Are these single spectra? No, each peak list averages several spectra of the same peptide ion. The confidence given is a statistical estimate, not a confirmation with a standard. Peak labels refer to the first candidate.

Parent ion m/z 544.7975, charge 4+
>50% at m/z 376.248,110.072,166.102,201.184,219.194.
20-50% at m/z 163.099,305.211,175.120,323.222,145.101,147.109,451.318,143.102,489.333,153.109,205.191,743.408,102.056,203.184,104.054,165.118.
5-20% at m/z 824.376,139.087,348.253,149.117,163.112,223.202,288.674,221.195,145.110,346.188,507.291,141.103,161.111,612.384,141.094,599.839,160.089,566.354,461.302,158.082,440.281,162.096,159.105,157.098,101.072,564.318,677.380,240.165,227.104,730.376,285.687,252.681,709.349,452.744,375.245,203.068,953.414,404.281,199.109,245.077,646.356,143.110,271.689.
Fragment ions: 451.318 = y1 +K(itraq8) | 566.354 = y2 +D | 612.384 = y5^2+ +PK(itraq8)Q | 376.248 = b1 +(itraq8)-A | 507.291 = b2 +M | 709.349 = b4 +SD | 824.376 = b5 +D | 953.414 = b6 +E | 677.380 = y3-NH3 | 348.253 = a1 | 101.072 = imm Q | 102.056 = imm E | 104.054 = imm M | 305.211 = intact tag
Putative IDs:
1. (itraq8)-AMSDDEPK(itraq8)QDK(itraq8) 0.99
Modifications: an iTRAQ 8-plex tag on the N-terminus, an iTRAQ 8-plex tag on K8 and an iTRAQ 8-plex tag on K11
Molecular formula: C71[13C]21H154N23[15N]3O31S
Calculated monoisotopic mass: 2175.1610 Da
Explained intensity: 24%
Backbone bonds with an ion: 7 of 10
Taxon: Escherichia coli
Order not shown by the fragments: S3-D4, P7-Q9

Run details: This sample is of Escherichia coli origin. Ion dissociation was performed by HCD.